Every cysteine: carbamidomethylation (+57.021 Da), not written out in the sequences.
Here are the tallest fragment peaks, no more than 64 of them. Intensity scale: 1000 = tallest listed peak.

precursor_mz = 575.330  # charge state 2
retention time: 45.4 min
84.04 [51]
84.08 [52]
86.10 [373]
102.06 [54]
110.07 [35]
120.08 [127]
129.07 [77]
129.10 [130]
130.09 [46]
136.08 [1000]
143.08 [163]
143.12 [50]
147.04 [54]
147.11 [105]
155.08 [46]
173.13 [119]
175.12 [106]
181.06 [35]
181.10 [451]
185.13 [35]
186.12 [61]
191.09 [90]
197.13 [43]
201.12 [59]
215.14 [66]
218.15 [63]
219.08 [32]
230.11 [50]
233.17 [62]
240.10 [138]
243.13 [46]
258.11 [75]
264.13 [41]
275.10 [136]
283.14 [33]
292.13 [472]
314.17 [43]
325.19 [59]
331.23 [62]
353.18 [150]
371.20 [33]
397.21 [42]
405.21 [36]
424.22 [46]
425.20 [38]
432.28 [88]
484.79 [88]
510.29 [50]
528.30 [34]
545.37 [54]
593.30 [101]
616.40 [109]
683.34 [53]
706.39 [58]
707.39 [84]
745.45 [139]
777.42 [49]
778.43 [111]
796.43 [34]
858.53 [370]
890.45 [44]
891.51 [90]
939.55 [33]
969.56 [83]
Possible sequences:
#1 YQLEALTLAK - 0.99
Theoretical neutral mass: 1148.6441 Da
Intensity explained: 60%
Species: Psylliodes chrysocephalus
Observed mass: 1148.645 Da
Explained peaks:
| m/z | ion |
|---|---|
| 84.04 | Imm-E-H2O |
| 84.08 | Imm-K-NH3 |
| 86.10 | Imm-L/I |
| 102.06 | Imm-E |
| 129.10 | y1-H2O |
| 130.09 | y1-NH3 |
| 136.08 | Imm-Y |
| 147.11 | y1 |
| 185.13 | int AL |
| 197.13 | int LT-H2O |
| 201.12 | y2-NH3 |
| 215.14 | int LT |
| 218.15 | y2 |
| 243.13 | int LE |
| 264.13 | a2 |
| 275.10 | b2-NH3 |
| 292.13 | b2 |
| 314.17 | int LEA |
| 331.23 | y3 |
| 353.18 | int QLE-H2O |
| 371.20 | int QLE |
| 405.21 | b3 |
| 432.28 | y4 |
| 484.79 | y9-H2O++ |
| 545.37 | y5 |
| 616.40 | y6 |
| 745.45 | y7 |
| 858.53 | y8 |
| 969.56 | y9-NH3 |

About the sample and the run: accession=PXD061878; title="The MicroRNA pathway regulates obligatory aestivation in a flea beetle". Biological source: Psylliodes chrysocephalus. The sample: material: whole body, adult females (pool of 4). Proteolysis: trypsin. The fragmentation method was HCD, and the measurements were made on Q Exactive.